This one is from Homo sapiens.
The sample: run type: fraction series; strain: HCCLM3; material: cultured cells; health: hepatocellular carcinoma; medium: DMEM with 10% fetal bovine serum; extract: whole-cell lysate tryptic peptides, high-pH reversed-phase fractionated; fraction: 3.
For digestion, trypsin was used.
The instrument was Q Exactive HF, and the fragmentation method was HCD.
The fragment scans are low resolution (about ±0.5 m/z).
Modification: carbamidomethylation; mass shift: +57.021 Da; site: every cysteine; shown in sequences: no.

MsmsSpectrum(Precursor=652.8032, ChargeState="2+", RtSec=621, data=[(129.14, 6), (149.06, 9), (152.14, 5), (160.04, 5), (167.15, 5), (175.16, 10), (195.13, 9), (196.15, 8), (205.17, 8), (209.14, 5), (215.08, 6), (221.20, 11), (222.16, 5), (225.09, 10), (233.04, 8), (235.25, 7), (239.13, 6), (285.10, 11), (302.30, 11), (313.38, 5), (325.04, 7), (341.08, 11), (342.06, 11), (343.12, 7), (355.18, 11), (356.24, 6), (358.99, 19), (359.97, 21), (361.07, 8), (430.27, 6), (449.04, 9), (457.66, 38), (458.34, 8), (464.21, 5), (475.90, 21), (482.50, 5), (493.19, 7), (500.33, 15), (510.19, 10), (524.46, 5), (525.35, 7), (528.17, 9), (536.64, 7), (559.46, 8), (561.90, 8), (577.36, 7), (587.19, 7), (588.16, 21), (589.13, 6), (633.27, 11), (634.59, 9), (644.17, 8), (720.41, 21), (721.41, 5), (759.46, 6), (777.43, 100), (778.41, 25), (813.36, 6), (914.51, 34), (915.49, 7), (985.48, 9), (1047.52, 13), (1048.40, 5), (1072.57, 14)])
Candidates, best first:
- MTSAHGSASVNSR, secure, 99%
Formula: C50H85N19O20S
Mass error: -1.6 ppm
Bond coverage: 7 of 12
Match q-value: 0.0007
Species: Homo sapiens
Cleavage: one end was not made by the enzyme
Residues the ladder does not order: M1-T2, A8-S12
Assigned peaks: 175.16 [y(1)], 205.17 [a(2)], 215.08 [b(2)-H2O], 233.04 [b(2)], 302.30 [b(3)-H2O], 457.66 [y(9) 2+], 500.33 [a(5)], 510.19 [b(5)-H2O], 528.17 [b(5)], 633.27 [y(6)], 720.41 [y(7)], 721.41 [y(7) M+1], 759.46 [y(8)-H2O], 777.43 [y(8)], 778.41 [y(8) M+1], 914.51 [y(9)], 915.49 [y(9) M+1], 985.48 [y(10)], 1072.57 [y(11)]